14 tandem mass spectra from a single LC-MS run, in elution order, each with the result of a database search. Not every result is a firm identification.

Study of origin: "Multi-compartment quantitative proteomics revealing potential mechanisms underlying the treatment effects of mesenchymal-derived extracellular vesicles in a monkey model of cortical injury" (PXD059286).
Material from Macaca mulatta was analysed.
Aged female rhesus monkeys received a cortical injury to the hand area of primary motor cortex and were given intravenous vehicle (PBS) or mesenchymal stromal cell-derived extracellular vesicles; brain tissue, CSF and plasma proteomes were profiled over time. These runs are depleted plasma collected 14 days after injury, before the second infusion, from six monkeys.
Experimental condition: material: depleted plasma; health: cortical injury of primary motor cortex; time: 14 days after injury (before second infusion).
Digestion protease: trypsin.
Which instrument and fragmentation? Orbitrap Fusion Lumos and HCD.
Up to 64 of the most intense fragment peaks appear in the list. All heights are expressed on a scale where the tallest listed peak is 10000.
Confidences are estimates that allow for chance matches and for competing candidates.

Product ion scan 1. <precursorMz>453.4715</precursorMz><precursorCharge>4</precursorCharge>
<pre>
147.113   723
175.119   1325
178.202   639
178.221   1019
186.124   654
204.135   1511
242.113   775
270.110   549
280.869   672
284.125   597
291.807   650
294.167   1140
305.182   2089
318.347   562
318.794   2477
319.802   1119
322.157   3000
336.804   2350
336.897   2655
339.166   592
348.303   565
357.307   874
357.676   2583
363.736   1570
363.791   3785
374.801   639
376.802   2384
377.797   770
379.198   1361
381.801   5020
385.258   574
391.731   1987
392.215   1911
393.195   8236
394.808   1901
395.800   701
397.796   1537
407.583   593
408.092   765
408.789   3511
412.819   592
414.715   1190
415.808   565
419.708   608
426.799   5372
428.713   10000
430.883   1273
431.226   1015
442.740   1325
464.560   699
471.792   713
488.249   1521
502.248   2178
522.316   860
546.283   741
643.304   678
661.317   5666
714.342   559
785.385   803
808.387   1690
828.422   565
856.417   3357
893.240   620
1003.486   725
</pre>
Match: HRHPDAAAFFDT[-18.0106]ASTGK (tentative) or HRHPDAAAFFD[-18.0106]TASTGK (doubtful)
Localization is not certain.
Marked peaks (top candidate):
ion	m/z
y1	147.113
y2-18	186.124
y2	204.135
int. T[-18.0106]AS	242.113
int. DT[-18.0106]A	270.110
int. PDA	284.125
b2	294.167
y3	305.182
b5^2	322.157
b6^2	357.676
y4	392.215
b7^2	393.195
b8-18^2	419.708
b8^2	428.713
b3	431.226
b9^2	502.248
y6	546.283
b5	643.304
y7	661.317
b6	714.342
b7	785.385
y8	808.387
a8	828.422
b8	856.417
b9	1003.486

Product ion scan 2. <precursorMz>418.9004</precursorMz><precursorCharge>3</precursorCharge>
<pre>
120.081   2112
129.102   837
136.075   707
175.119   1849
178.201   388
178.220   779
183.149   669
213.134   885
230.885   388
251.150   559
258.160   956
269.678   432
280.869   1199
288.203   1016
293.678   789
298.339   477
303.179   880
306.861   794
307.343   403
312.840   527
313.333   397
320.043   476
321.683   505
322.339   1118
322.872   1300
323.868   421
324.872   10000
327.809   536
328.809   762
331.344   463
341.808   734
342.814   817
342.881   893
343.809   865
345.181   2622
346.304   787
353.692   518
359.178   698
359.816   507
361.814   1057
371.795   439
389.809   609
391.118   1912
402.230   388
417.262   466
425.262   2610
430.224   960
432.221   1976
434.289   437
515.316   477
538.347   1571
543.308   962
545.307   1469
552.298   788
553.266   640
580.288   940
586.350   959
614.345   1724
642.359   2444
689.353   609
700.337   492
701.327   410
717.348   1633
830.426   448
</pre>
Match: FREFHLHLR (confident)
Marked peaks:
ion	m/z
immonium F	120.081
y1	175.119
y3^2	213.134
y4^2	269.678
y2	288.203
b5^2	359.178
y3	425.262
y4	538.347
y8-18^2	545.307
a4	552.298
b4	580.288
a5	689.353
b5	717.348
b6	830.426

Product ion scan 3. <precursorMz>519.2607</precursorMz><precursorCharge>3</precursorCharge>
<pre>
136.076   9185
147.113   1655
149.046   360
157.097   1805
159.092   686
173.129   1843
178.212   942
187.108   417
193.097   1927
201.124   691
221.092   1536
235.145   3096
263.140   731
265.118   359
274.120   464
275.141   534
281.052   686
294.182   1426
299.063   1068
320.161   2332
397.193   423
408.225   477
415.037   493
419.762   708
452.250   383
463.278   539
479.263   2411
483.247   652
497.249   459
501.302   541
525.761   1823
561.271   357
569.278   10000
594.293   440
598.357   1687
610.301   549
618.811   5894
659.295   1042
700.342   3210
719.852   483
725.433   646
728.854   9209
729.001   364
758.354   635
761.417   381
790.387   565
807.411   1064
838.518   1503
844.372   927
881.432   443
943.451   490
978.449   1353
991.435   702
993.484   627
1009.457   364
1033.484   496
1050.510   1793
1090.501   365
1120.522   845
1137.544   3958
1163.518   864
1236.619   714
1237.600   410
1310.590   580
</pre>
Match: VGYVSGWGRN[+0.9840]ANFK (fairly confident)
Marked peaks:
ion	m/z
immonium Y	136.076
y1	147.113
b2	157.097
immonium W	159.092
int. VS	187.108
int. GY-28	193.097
int. GY	221.092
int. YV-28	235.145
int. YV	263.140
y2	294.182
b3	320.161
y3	408.225
y4	479.263
y8^2	497.249
y9^2	525.761
y10^2	569.278
y5	594.293
y11-17^2	610.301
y11^2	618.811
y12^2	700.342
y13-18^2	719.852
y13^2	728.854
y7-17	790.387
y7	807.411
y8	993.484
y9-17	1033.484
y9	1050.510
y10-17	1120.522
y10	1137.544
y11	1236.619

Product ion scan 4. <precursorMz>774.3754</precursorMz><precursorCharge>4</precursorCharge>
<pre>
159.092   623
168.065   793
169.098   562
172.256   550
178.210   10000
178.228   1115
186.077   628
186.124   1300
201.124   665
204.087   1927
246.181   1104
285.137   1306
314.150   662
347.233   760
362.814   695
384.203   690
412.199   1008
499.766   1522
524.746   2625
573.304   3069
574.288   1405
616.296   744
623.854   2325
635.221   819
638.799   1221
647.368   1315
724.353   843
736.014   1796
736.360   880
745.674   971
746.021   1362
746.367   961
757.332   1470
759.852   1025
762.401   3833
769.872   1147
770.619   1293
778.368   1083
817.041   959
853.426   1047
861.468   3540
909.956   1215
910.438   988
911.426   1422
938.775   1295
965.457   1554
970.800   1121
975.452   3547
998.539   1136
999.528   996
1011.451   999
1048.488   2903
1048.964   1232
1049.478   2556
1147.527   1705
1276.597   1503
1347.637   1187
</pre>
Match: GKW[+31.9898]ERPFDVEATKEEDFHVDQATTVK (leaning)
Marked peaks:
ion	m/z
immonium W	159.092
b2-17	169.098
b2	186.124
int. TV	201.124
y2	246.181
int. FH	285.137
y3	347.233
int. FHV	384.203
y9^2	499.766
b8^2	524.746
y10^2	573.304
b9^2	574.288
b10^2	638.799
y6	647.368
y13^2	759.852
y7	762.401
p-18^4	769.872
b19^3	778.368
b14^2	853.426
y8	861.468
y16^2	909.956
y17-18^2	965.457
b16^2	975.452
y9	998.539
b8	1048.488
b17^2	1048.964
b10	1276.597
b11	1347.637

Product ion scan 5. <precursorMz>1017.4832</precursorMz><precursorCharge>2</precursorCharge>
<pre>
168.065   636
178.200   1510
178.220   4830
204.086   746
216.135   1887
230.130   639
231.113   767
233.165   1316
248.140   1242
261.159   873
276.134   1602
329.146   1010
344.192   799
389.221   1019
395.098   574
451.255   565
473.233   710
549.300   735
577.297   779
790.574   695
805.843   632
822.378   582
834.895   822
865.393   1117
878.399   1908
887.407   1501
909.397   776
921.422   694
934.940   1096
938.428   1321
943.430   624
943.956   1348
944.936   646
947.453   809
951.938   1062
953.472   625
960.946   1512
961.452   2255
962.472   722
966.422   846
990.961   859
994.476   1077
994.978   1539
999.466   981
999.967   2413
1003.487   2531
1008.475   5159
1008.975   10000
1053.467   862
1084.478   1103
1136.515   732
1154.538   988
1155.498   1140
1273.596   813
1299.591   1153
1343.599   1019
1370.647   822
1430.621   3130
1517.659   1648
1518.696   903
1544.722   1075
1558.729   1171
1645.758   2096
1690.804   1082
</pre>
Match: QFISSTAYNREGSTFES[-18.0106]K (doubtful)
Marked peaks:
ion	m/z
y2	216.135
a2	248.140
b2	276.134
b3	389.221
y17-17^2	944.936
b9-18	994.476
p-18^2	1008.475
p-17^2	1008.975
y10	1136.515
y11	1299.591
y12	1370.647
y14	1558.729
y15	1645.758

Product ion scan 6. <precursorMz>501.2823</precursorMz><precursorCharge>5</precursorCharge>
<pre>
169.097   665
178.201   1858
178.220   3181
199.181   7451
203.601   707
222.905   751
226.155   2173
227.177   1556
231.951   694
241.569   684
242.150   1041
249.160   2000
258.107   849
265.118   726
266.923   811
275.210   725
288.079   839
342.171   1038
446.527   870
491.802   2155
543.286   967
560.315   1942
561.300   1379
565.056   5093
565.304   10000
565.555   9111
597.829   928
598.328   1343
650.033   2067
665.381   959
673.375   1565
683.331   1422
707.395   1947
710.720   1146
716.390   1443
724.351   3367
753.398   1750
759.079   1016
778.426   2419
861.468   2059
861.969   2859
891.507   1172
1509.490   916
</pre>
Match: LIQEAPKPEYEKALLAFQERK picked at isotope +1 (fairly confident)
Marked peaks:
ion	m/z
a2	199.181
b2	227.177
y4-17	543.286
y4	560.315
y17^3	673.375
y5	707.395
y18^3	716.390
y19^3	759.079
y6	778.426
y14^2	861.468
y14^2 iso1	861.969
y7	891.507

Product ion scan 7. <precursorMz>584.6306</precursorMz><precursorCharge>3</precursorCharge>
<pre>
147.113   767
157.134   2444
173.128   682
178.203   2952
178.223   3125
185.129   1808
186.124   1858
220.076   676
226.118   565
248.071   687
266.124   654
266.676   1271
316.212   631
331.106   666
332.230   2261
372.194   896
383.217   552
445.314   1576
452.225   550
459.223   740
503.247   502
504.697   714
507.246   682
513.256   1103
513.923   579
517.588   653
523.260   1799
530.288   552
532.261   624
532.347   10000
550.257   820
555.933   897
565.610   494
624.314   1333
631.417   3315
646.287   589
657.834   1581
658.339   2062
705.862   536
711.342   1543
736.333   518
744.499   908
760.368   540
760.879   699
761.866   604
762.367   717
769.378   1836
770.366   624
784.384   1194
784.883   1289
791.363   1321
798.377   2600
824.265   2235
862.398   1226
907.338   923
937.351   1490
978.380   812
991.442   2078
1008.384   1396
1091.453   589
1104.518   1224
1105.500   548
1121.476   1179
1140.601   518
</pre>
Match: IAPQLSSEELVSLGKK, carrying an iron(III) ion in place of three protons (+52.911 Da) at an undetermined site (tentative)
Marked peaks:
ion	m/z
y1	147.113
a2	157.134
b2	185.129
y5^2	266.676
y6^2	316.212
y3	332.230
y4	445.314
y14^3	523.260
y5	532.347
y6	631.417
y7	744.499
y14^2	784.384
y14^2 iso1	784.883
b9	1008.384
b10	1121.476

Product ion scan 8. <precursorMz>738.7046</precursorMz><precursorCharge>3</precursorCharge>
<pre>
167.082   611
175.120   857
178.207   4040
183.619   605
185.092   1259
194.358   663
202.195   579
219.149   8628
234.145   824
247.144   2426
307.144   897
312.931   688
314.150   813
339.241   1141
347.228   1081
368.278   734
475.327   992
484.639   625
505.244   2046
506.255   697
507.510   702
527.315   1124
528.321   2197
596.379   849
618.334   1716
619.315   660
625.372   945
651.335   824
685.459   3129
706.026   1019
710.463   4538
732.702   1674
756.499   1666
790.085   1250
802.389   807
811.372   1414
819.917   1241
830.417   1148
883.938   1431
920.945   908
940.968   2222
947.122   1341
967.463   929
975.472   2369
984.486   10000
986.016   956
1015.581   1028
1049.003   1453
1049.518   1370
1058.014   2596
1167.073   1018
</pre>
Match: VFSNGADLSGITEEAPLKLSK + a calcium ion in place of two protons (+37.947 Da) (site open) (fairly confident)
Marked peaks:
ion	m/z
a2	219.149
y2	234.145
b2	247.144
int. PLK	339.241
y3	347.228
y4	475.327
b5	505.244
y6	685.459
p-18^3	732.702
y7	756.499
y15^2	819.917
y17^2	883.938
y18^2	940.968
y19-18^2	975.472
y19^2	984.486
y20-18^2	1049.003
y20-17^2	1049.518
y20^2	1058.014

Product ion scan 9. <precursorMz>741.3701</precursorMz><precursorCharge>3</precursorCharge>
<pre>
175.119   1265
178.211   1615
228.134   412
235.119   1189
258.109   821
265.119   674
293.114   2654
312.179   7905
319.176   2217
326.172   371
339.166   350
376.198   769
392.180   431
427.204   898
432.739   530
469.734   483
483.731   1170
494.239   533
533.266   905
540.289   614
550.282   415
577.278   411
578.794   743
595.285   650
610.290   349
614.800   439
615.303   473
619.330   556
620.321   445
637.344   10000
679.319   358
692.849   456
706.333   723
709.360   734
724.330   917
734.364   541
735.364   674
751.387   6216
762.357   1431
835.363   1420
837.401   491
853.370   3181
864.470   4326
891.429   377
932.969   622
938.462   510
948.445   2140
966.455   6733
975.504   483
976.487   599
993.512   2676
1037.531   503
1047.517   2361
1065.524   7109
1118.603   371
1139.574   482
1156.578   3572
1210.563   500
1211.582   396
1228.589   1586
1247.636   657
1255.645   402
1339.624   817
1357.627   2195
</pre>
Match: none found

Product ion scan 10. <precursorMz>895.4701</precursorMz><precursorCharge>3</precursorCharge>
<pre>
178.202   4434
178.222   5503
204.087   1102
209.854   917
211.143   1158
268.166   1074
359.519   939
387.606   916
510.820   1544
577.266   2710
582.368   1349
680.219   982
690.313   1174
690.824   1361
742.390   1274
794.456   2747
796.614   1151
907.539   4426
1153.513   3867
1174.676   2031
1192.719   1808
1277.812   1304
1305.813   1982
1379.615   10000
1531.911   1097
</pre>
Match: RIQLAPDILATLPEPASPGHQSC[+57.0215]GR (fairly confident)
Marked peaks:
ion	m/z
int. LP	211.143
b9^2	510.820
y11^2	577.266
b5	582.368
y13^2	690.313
b7	794.456
b8	907.539
y11	1153.513
b11-18	1174.676
b11	1192.719
b12	1305.813
y13	1379.615
b14	1531.911

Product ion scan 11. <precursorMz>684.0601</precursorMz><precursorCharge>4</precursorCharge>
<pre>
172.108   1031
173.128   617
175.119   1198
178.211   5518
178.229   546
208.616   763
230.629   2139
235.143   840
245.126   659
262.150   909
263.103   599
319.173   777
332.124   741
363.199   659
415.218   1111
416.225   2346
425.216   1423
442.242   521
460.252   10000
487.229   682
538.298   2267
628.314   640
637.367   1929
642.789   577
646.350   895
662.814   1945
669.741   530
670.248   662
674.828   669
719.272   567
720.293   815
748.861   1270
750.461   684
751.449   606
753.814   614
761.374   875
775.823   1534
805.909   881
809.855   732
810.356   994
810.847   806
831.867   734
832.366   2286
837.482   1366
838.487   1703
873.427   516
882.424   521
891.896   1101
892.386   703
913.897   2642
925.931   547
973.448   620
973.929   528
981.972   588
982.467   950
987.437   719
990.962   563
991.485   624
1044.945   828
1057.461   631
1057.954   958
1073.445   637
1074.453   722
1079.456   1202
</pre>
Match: no confident match

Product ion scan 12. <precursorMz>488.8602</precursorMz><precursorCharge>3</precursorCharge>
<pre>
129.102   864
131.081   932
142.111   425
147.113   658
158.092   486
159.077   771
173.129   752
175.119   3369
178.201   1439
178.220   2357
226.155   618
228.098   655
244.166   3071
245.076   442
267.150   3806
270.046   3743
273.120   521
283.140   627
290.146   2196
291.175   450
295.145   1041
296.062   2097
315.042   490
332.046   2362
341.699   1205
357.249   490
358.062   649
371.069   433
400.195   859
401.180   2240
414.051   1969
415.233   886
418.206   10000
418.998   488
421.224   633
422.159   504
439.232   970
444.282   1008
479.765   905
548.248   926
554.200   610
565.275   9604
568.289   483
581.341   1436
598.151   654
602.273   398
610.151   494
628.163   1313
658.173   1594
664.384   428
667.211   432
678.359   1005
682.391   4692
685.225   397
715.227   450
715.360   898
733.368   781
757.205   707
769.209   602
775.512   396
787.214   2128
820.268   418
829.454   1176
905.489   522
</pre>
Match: ASSIMDELFQDR with an iron(III) ion in place of three protons (+52.911 Da) (unlocalised) (fairly confident)
Protein match: Clusterin (CLU, A0A5F7ZJ02)
Position in protein: 223-234
Organism: Macaca mulatta
Marked peaks:
ion	m/z
a2	131.081
y1-17	158.092
b2	159.077
y1	175.119
b3-18	228.098
y2-17	273.120
y4^2	283.140
y2	290.146
y3-18	400.195
y3-17	401.180
y3	418.206
y4-17	548.248
y4	565.275
b6	658.173
y5	678.359
b7-18	769.209
b7	787.214

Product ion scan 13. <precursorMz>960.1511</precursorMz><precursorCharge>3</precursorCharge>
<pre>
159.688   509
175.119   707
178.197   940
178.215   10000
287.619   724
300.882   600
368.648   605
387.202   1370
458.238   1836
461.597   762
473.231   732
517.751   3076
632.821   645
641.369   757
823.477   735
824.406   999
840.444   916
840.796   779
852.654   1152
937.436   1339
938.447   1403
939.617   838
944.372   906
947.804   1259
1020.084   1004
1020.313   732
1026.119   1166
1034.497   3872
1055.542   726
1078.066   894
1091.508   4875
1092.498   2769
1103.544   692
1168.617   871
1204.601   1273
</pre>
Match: AGAAGSLLNFGSGVLSSGQLGPP[+15.9949]GPPDAPDR (doubtful)
Marked peaks:
ion	m/z
y1	175.119
y3	387.202
y4	458.238
y10^2	517.751
b8	641.369
y8	824.406
y9	937.436
y9 iso1	938.447
y10	1034.497
y11	1091.508
b13	1103.544
y12	1204.601

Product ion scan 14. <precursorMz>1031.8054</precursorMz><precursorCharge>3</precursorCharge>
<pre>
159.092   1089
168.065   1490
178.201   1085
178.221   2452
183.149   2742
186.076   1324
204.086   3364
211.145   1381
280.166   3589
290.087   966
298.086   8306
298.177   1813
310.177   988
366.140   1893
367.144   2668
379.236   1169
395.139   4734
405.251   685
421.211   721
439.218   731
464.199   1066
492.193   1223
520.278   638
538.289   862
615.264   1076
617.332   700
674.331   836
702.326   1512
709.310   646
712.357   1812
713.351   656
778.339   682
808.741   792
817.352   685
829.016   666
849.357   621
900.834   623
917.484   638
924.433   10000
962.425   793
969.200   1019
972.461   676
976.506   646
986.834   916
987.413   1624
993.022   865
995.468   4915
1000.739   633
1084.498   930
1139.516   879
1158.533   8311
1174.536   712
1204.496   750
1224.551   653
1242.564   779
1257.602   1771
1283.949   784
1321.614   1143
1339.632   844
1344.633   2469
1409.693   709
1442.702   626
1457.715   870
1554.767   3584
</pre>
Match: C[+39.9949]GPPPPIDNGDTTSFPLSVYAPDSSVEYK (leaning)
Marked peaks:
ion	m/z
int. PI-28	183.149
int. PI	211.145
int. PLS-18	280.166
b3	298.086
int. PLS	298.177
y2	310.177
a4	367.144
b4	395.139
int. PPPI	405.251
y3-18	421.211
y3	439.218
a5	464.199
b5	492.193
y4-18	520.278
y4	538.289
int. PDSSVE	615.264
int. PPPPID	617.332
a7	674.331
b7	702.326
y6	712.357
b8	817.352
y8	924.433
y9	995.468
y10	1158.533
b12	1204.496
y11	1257.602
y12	1344.633
y13	1457.715
y14	1554.767